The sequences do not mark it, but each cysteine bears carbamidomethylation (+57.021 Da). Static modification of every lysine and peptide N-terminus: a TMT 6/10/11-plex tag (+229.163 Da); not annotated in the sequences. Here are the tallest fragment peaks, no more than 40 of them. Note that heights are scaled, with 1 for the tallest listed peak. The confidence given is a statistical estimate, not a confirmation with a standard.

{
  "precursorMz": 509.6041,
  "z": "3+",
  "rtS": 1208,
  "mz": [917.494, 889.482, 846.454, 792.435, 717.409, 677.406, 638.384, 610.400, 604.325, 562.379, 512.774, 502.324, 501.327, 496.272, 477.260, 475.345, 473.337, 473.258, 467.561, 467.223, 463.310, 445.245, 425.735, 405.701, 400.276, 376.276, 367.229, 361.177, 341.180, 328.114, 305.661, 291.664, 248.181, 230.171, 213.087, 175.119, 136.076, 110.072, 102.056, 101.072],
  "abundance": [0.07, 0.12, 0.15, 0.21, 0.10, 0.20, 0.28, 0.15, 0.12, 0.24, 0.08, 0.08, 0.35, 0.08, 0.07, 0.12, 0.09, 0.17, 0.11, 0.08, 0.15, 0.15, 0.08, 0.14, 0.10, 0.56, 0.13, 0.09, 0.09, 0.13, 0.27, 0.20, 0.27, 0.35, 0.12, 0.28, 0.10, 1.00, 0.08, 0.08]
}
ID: ENHAEIMQAVR
ID confidence: 99%
Modified residues: only the fixed ones | Formula: C61[13C]4H108N19[15N]O20S | Calculated mass: 1525.7874 Da | Share of listed intensity explained: 40% | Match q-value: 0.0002 | Order not shown by the fragments: E1-N2, M7-V10
Fragment ions:
101.072 → Imm-Q
102.056 → Imm-E
110.072 → Imm-H
175.119 → y1
230.171 → cleaved tag
305.661 → b3++
341.180 → b4++
405.701 → b5++
473.258 → b2
604.325 → y5
717.409 → y6
846.454 → y7
917.494 → y8
Probably co-isolated: GLTHPDDSVK [z=3] - y1 376.276, b2 400.276, y2 475.345, b3 501.327, y3 562.379, b4 638.384, y4 677.406, y5 792.435, y6 889.482

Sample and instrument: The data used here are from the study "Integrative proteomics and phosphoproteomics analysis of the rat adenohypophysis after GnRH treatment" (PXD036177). The sample under study is from Rattus norvegicus. Sample details: material: adenohypophysis; multiplexed conditions: negative control and GnRH (gonadorelin) treated. Enzyme: trypsin. Note that the data were acquired on Q Exactive HF with HCD fragmentation.